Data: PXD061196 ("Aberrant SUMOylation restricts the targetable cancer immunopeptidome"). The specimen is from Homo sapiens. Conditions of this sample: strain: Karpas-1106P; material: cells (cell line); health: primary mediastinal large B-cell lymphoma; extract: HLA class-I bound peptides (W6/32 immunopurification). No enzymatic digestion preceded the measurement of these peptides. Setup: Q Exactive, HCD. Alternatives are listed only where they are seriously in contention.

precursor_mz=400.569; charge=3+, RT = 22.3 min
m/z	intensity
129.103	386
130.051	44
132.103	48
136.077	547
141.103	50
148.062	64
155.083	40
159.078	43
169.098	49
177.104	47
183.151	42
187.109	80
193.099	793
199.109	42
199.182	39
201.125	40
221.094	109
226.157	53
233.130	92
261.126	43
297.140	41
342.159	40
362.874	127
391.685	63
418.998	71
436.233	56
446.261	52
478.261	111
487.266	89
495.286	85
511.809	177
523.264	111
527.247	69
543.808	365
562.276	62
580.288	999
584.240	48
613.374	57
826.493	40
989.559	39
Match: IPYM[+15.9949]KKYKI
Confidence: highly likely, 95%
Modifications: oxidation on M4
Formula: C58H94N12O13S
Explained intensity: 27%
Cleavages seen: 4 of 8
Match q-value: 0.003
Protein match: Methylsterol monooxygenase 1 (MSMO1, Q15800)
Organism: Homo sapiens
Measured neutral mass: 1198.685 Da
Assigned peaks:
129.103	386	?
130.051	44	?
132.103	48	y1
136.077	547	immonium Y
141.103	50	?
148.062	64	?
155.083	40	?
159.078	43	?
169.098	49	?
177.104	47	?
183.151	42	a2
187.109	80	?
193.099	793	?
199.109	42	?
199.182	39	?
201.125	40	?
221.094	109	?
226.157	53	?
233.130	92	?
261.126	43	?
297.140	41	?
342.159	40	?
362.874	127	y8+++
391.685	63	?
418.998	71	?
436.233	56	?
446.261	52	?
478.261	111	?
487.266	89	?
495.286	85	y7++
511.809	177	y8-CH4SO++
523.264	111	?
527.247	69	?
543.808	365	y8++
562.276	62	?
580.288	999	?
584.240	48	?
613.374	57	?
826.493	40	y6
989.559	39	y7